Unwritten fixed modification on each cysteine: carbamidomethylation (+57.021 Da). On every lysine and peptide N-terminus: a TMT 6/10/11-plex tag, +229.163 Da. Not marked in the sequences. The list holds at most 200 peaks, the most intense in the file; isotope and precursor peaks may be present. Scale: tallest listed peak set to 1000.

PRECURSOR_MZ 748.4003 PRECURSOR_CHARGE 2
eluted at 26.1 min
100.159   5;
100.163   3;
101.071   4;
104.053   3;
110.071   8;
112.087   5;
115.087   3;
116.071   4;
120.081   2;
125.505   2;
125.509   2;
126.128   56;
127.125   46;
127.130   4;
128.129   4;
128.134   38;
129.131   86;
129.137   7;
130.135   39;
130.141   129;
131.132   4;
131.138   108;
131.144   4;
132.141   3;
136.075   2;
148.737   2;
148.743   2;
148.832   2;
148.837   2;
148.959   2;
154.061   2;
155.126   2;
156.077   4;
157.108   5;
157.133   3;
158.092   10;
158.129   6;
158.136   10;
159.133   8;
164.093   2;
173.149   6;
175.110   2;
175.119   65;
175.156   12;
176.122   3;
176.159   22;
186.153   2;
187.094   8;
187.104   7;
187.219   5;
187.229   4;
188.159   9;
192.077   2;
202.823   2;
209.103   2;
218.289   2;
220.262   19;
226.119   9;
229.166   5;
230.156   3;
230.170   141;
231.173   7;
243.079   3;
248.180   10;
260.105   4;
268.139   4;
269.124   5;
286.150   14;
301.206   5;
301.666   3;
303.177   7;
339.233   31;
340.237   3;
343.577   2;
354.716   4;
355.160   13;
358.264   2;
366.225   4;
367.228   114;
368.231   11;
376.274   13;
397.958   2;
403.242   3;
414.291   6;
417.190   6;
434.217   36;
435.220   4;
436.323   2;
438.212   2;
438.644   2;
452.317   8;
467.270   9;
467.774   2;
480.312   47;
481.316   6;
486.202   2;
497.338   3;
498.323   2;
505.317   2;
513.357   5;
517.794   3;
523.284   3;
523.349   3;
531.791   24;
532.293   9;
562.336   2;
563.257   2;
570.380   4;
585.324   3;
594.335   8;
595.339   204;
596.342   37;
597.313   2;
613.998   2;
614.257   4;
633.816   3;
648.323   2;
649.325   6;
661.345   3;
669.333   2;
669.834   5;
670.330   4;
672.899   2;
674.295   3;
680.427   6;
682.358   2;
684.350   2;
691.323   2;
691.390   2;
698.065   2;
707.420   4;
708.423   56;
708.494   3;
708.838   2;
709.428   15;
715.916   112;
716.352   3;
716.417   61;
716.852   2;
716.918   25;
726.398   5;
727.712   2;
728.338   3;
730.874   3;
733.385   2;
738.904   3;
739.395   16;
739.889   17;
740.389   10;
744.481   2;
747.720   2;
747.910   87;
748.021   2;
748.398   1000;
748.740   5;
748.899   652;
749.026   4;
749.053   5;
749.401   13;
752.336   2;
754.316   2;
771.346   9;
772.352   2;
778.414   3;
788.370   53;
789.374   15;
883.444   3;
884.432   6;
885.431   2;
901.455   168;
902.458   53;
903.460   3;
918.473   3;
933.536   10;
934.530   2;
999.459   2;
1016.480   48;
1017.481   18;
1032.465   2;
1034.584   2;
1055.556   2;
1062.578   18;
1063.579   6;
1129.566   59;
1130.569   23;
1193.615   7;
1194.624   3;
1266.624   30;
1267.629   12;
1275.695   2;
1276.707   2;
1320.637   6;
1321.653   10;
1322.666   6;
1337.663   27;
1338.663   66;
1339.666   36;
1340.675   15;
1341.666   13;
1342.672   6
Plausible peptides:
1. HIDLPQEMQR, near certain, 99%
Modifications: only the fixed ones | Molecular formula: C61[13C]4H107N18[15N]O19S | Calculated mass: 1494.7816 Da | Precursor mass error: +3.0 ppm | Intensity explained: 80% | Bonds covered: 9 of 9 | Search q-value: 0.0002 | Protein: Slipin family protein (DQK91_04150, A0A6P1ZNI5) | Organism: Oceanidesulfovibrio marinus | Neutral mass: 1494.786 Da
Fragment assignments:
mz,ion
101.071,Imm-Q
104.053,Imm-M
110.071,Imm-H
112.087,Imm-R-NH3
126.128,reporter
127.125,reporter
127.130,reporter
128.129,reporter
128.134,reporter
129.131,reporter
129.137,reporter
130.135,reporter
130.141,reporter
131.132,reporter
131.138,reporter
131.144,reporter
132.141,reporter M+1
157.108,y1-H2O
158.092,y1-NH3
175.119,y1
176.122,y1 M+1
226.119,int(PQ)
230.170,intact tag
231.173,intact tag M+1
260.105,int(MQ)
286.150,y2-NH3
303.177,y2
339.233,a1
340.237,a1 M+1
355.160,int(PQE)
367.228,b1
368.231,b1 M+1
403.242,b5++
417.190,y3-NH3
434.217,y3
435.220,y3 M+1
452.317,a2
467.270,b6++
467.774,b6++ M+1
480.312,b2
481.316,b2 M+1
486.202,int(PQEM)
523.284,b7-NH3++
531.791,b7++
532.293,b7++ M+1
563.257,y4
595.339,b3
596.342,b3 M+1
597.313,b8++
614.257,int(PQEMQ)
661.345,b9++
674.295,y5-NH3
680.427,a4
691.323,y5
708.423,b4
709.428,b4 M+1
739.395,p-H2O++
739.889,p-NH3++
740.389,p-NH3++ M+1
748.398,p++
748.899,p++ M+1
749.401,p++ M+2
771.346,y6-NH3
772.352,y6-NH3 M+1
788.370,y6
789.374,y6 M+1
883.444,y7-H2O
884.432,y7-NH3
885.431,y7-NH3 M+1
901.455,y7
902.458,y7 M+1
903.460,y7 M+2
933.536,b6
999.459,y8-NH3
1016.480,y8
1017.481,y8 M+1
1034.584,a7
1062.578,b7
1063.579,b7 M+1
1129.566,y9
1130.569,y9 M+1
1193.615,b8
1194.624,b8 M+1

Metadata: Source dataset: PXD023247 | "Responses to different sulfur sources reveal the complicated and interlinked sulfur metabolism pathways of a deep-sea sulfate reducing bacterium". The analysed material came from Oceanidesulfovibrio marinus. Conditions of this sample: run type: fraction series; strain: CS1; material: cells. Proteins were subjected to digestion with trypsin. Which instrument and fragmentation? Q Exactive Plus and HCD.